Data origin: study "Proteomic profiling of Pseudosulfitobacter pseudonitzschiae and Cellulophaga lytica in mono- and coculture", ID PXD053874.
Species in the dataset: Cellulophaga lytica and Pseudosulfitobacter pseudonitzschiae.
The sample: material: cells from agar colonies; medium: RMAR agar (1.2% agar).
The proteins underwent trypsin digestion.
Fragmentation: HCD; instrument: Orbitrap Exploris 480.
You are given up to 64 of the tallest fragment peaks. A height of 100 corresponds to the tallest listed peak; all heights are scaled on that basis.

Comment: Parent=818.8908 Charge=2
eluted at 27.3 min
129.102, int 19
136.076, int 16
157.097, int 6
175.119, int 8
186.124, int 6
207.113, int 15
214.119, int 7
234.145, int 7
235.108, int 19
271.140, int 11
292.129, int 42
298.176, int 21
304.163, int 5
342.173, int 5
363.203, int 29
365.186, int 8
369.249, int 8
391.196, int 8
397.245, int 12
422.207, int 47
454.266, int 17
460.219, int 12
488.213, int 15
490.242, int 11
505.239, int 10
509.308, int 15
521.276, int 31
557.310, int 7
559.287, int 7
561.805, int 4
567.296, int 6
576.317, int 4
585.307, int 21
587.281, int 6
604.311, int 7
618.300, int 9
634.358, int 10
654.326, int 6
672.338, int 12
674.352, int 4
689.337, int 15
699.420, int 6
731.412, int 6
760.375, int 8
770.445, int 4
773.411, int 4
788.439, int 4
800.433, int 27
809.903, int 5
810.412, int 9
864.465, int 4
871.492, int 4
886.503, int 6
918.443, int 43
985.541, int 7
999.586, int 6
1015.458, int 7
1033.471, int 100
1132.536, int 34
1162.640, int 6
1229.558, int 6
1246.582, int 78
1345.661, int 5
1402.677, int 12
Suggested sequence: YAGVNVDTGAAQWER, 99%
Elemental formula: C71H105N21O24 | Theoretical neutral mass: 1635.7641 Da | Mass error: +1.8 ppm | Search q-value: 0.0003 | Residues whose order the peaks leave open: Y1-A2, T8-G9
Peak labels: 129.102 = internal-GV-CO, 136.076 = imm Y, 157.097 = internal-GV, 175.119 = y1, 186.124 = internal-VN-CO, 207.113 = a2, 214.119 = internal-VN, 235.108 = b2, 271.140 = internal-GVN, 292.129 = b3, 304.163 = y2, 363.203 = a4, 391.196 = b4, 488.213 = b5-NH3, 490.242 = y3, 505.239 = b5, 576.317 = a6, 587.281 = b6-NH3, 604.311 = b6, 618.300 = y4, 689.337 = y5, 760.375 = y6, 918.443 = y8, 1015.458 = y9-H2O, 1033.471 = y9, 1132.536 = y10, 1229.558 = y11-NH3, 1246.582 = y11, 1345.661 = y12, 1402.677 = y13